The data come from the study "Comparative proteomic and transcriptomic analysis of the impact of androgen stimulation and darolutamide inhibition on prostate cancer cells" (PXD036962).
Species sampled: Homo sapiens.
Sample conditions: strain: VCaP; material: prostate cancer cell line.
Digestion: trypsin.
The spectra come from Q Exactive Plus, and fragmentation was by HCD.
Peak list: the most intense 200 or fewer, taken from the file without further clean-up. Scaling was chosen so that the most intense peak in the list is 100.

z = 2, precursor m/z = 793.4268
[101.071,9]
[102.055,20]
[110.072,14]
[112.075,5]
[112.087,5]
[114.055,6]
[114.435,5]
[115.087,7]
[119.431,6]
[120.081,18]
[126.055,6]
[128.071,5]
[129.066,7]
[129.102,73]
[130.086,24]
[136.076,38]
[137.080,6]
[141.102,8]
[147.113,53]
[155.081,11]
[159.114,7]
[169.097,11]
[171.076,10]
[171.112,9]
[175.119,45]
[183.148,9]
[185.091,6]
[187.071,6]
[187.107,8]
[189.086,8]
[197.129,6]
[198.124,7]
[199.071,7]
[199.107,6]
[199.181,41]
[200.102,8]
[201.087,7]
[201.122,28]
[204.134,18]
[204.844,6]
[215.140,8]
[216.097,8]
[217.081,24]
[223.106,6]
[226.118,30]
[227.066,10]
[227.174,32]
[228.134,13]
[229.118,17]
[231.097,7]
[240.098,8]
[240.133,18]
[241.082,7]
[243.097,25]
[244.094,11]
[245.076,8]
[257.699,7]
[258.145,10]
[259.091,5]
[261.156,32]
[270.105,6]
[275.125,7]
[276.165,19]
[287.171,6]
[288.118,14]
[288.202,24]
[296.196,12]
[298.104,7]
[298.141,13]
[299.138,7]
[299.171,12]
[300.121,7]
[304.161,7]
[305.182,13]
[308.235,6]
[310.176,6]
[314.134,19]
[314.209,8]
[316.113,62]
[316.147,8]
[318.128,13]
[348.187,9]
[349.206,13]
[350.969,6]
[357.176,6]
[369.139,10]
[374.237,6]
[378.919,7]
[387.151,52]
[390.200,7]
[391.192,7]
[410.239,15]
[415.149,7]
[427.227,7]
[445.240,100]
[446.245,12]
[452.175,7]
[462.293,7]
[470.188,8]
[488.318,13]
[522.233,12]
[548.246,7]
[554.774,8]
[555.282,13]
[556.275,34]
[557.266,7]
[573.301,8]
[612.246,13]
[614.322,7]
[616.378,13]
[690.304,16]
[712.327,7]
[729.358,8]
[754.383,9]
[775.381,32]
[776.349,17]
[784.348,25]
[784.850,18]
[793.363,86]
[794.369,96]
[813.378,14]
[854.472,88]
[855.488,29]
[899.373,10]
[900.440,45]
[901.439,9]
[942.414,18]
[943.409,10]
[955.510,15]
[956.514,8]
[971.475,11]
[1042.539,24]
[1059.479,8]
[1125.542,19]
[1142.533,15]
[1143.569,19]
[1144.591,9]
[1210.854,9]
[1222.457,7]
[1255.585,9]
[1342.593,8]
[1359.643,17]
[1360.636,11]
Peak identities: imm Q (101.071); imm E (102.055); y1-H2O+ (129.102); y1-NH3+ (130.086); y1+ (147.113); y2-NH3+ (187.107); a2+ (199.181); y2+ (204.134); b2+ (227.174); y3+ (261.156); b3-H2O+ (296.196); int. SET-H2O (300.121); b3+ (314.209); int. SET (318.128); y4+ (348.187); int. STPA (357.176); int. PAIQ (410.239); y5-H2O+ (427.227); y5+ (445.240); y5+ isotope (446.245); y6-H2O+ (555.282); y6-NH3+ (556.275); y6+ (573.301); y9+ (854.472); y10+ (955.510); y10+ isotope (956.514); y11+ (1042.539)
Candidate peptides:
1. LLSETSTPAIQPSGGK, very high
Mods: none
Elemental formula: C68H116N18O25
Precursor mass error: +2.0 ppm
Intensity explained: 30%
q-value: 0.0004
Order not fixed by the main ion series: E4-T5, P8-I10